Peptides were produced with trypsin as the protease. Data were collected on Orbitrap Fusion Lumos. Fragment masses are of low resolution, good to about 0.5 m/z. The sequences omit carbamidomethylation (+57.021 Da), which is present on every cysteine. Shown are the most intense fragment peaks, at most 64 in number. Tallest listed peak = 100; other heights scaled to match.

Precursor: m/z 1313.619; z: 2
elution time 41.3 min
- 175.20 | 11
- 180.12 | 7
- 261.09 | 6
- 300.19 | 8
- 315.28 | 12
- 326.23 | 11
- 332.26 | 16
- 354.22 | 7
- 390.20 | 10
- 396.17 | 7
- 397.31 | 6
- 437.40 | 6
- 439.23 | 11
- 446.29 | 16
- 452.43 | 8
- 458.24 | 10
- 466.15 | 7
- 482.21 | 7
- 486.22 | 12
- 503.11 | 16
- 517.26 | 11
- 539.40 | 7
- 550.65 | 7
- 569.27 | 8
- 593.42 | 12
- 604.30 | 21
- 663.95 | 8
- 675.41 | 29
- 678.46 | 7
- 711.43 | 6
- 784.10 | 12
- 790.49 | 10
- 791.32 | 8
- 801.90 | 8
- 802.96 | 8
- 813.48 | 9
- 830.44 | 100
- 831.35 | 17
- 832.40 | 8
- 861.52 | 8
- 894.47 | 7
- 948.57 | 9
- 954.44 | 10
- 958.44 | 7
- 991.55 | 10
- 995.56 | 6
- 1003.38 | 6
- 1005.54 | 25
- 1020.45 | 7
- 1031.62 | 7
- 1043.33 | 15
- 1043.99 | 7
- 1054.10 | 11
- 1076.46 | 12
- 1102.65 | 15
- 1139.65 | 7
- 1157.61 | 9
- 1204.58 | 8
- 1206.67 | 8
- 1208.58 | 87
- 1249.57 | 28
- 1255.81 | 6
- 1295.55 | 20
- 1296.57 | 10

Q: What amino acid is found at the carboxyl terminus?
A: Residue: lysine (K).

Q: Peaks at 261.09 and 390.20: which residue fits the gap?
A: Taking the difference yields 129.11, in agreement with glutamate (E), residue mass 129.04.

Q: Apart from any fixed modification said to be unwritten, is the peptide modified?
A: Yes, this peptide carries oxidation on M2.

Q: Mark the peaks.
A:
332.26 y3
446.29 y4
517.26 y5
604.30 y6
675.41 y7
790.49 y8
861.52 y9
948.57 y10
1005.54 y11
1076.46 y12
1204.58 y13
261.09 b2
390.20 b3
830.44 b7
958.44 b8
315.28 y3-17
486.22 b4-17
813.48 b7-17
831.35 b7+i

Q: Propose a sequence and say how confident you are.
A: {"LM(+15.99)EIAQQQHAQQQAGSADASANNAK": "almost certain"}

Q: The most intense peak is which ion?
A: The peak at m/z 830.44 is the ion b7, which here means the first 7 residues (LMEIAQQ), charge 1+.

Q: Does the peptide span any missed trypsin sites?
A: The peptide contains none.